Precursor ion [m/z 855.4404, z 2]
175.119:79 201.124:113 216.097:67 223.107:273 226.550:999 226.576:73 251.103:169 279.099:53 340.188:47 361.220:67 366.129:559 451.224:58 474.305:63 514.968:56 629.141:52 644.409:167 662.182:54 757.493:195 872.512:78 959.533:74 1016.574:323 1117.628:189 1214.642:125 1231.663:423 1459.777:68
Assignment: SYDINTGSDIGLLSVR (high, 99%)
Modified residues: none
Formula: C73H120N20O27
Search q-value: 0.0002
Measured neutral mass: 1708.866 Da
Order not shown by the fragments: S1-Y2, G7-S8, G11-L12, S14-V15
Marked peaks: 366.129: b3; 1231.663: y12; 1016.574: y10; 223.107: a2; 757.493: y7; 1117.628: y11; 251.103: b2; 644.409: y6; 1214.642: y12-NH3; 201.124: internal LS; 175.119: y1; 872.512: y8; 1459.777: y14; 361.220: y3; 216.097: internal NT; 474.305: y4; 279.099: internal YD

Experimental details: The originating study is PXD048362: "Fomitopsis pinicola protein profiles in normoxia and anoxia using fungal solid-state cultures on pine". The specimen is from Fomitopsis pinicola. The sample was digested using trypsin. Source instrument: Orbitrap Exploris 480.